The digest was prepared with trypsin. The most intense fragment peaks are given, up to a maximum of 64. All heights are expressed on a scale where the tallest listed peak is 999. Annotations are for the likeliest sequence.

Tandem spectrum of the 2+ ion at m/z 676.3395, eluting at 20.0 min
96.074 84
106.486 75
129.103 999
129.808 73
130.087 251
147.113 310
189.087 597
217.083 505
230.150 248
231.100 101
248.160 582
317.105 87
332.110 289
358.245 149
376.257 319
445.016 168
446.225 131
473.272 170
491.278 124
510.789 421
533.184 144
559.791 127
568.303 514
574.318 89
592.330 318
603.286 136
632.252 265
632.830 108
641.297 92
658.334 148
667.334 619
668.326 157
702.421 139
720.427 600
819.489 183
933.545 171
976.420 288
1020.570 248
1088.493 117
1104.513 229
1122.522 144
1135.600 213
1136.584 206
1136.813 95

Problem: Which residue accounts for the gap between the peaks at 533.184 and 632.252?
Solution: The difference is 99.068, which corresponds to valine (V), residue mass 99.068.

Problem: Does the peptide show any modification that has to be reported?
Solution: No reportable modification.

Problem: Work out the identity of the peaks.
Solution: 147.113 y1 +K, 248.160 y2 +T, 376.257 y3 +K, 491.278 y4 +D, 592.330 y5 +T, 720.427 y6 +K, 819.489 y7 +V, 933.545 y8 +N, 1020.570 y9 +S, 510.789 y9++, 1135.600 y10 +D, 568.303 y10++, 632.830 y11++ +E, 217.083 b2 +SE, 332.110 b3 +D, 533.184 b5 +SN, 632.252 b6 +V, 976.420 b9 +KTD, 1104.513 b10 +K, 603.286 b11++ +T, 129.103 y1-H2O, 130.087 y1-NH3, 230.150 y2-H2O, 358.245 y3-H2O, 473.272 y4-H2O, 574.318 y5-H2O, 702.421 y6-H2O, 559.791 y10-NH3++, 189.087 a2, 667.334 p-H2O++, 446.225 internal TDKT

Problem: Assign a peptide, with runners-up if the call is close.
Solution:
1. SEDSNVKTDKTK - secure

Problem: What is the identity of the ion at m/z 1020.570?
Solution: The ion y9 accounts for m/z 1020.570: the last 9 residues (SNVKTDKTK), charge 1+.

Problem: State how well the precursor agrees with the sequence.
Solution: Calc. m/z 676.3386, error +1.3 ppm.

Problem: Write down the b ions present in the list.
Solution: b2, b3, b5, b6, b9, b10 and b11.

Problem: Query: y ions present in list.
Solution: y1, y2, y3, y4, y5, y6, y7, y8, y9, y10 and y11.